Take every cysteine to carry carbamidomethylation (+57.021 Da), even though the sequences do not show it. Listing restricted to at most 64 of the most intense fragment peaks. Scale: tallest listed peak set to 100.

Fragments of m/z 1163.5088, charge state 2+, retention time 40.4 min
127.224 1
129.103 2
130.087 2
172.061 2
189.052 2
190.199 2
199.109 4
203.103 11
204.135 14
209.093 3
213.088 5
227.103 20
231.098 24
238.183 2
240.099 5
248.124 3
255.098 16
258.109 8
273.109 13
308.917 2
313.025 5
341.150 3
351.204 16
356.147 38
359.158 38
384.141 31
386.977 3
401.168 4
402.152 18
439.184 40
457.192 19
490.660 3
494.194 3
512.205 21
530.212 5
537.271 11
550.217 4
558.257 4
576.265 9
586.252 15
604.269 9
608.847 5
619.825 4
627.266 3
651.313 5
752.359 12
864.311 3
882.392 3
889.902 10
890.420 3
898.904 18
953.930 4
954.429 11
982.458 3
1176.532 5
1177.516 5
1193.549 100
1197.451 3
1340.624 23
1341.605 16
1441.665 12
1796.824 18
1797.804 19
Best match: (+42.01)-ETEQPEETFPNTETNGEFGK [99%]
PTMs: acetylation on the N-terminus
Formula: C99H144N24O41
Share of listed intensity explained: 77%
Precursor neutral mass: 2325.003 Da
Peak labels:
y11 1193.55
int TEQ 359.16
int PEE 356.15
b3-H2O 384.14
int TE 231.10
y12 1340.62
b4-H2O 512.21
int PE 227.10
int PEET 457.19
y16^2 898.90
b3 402.15
y16 1796.82
b2-H2O 255.10
y3 351.20
y2 204.14
b2 273.11
y7 752.36
y13 1441.67
int TE-CO 203.10
y17-NH3^2 954.43
y5 537.27
y16-H2O^2 889.90
int PEETF 604.27
int EQ 258.11
int TE-H2O 213.09
b4 530.21
int EQ-H2O 240.10
y6 651.31
y11-NH3 1176.53
int PE-CO 199.11
y17-H2O^2 953.93
y9 982.46
int TEQ-H2O 341.15
int PE-H2O 209.09
b5 627.27
b1 172.06
y1-NH3 130.09
y1-H2O 129.10

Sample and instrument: Organism: Homo sapiens. Digestion of the proteins employed trypsin. Fragmented using HCD.